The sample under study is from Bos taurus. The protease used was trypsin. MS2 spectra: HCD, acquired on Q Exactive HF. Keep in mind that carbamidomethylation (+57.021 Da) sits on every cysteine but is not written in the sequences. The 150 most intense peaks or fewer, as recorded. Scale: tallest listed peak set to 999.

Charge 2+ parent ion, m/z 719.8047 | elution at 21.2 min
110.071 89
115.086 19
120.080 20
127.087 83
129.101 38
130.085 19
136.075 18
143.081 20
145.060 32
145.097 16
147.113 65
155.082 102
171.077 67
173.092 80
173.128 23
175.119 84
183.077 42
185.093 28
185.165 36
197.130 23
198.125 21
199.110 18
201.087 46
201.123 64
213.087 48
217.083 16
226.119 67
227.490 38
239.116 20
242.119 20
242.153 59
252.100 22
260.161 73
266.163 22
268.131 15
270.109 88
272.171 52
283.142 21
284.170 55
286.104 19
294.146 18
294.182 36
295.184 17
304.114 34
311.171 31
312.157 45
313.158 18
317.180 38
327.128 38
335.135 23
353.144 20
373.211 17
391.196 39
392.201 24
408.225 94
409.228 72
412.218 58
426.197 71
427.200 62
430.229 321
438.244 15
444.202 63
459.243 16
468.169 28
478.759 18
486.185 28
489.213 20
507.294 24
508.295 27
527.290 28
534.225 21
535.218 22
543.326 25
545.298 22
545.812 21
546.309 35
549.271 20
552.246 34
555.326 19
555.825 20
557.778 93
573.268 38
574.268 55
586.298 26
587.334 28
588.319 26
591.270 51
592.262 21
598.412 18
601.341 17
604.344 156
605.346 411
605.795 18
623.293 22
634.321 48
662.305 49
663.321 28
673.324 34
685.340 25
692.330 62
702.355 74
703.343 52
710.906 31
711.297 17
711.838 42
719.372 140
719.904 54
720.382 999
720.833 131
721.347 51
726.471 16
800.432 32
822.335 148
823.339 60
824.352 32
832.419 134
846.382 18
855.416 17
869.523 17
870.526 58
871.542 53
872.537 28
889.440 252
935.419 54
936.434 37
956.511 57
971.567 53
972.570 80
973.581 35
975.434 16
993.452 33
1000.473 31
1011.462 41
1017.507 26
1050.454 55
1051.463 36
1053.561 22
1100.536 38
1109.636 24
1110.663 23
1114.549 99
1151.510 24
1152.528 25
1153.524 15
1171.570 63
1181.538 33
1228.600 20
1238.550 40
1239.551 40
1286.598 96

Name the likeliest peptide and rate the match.
EASTDICAFCHK (prob. 99%)

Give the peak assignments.
147.113: y(1)
284.170: y(2)
444.202: y(3)
591.270: y(4)
662.305: y(5)
822.335: y(6)
935.419: y(7)
1050.454: y(8)
1151.510: y(9)
1238.550: y(10)
201.087: b(2)
129.101: y(1)-H2O
130.085: y(1)-NH3
266.163: y(2)-H2O
183.077: b(2)-H2O
270.109: b(3)-H2O
486.185: b(5)-H2O
173.092: a(2)
711.297: p-NH3 2+
110.071: H immonium
120.080: F immonium
823.339: y(6) isotope
1051.463: y(8) isotope
1239.551: y(10) isotope

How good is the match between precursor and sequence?
Theory gives m/z 719.8081; the error is then -4.8 ppm.

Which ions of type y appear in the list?
y1, y2, y3, y4, y5, y6, y7, y8, y9 and y10.

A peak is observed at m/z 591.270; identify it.
Ion: y(4). m/z: 591.270. Corresponds to the last 4 residues (FCHK), charge 1+.

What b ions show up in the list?
b2.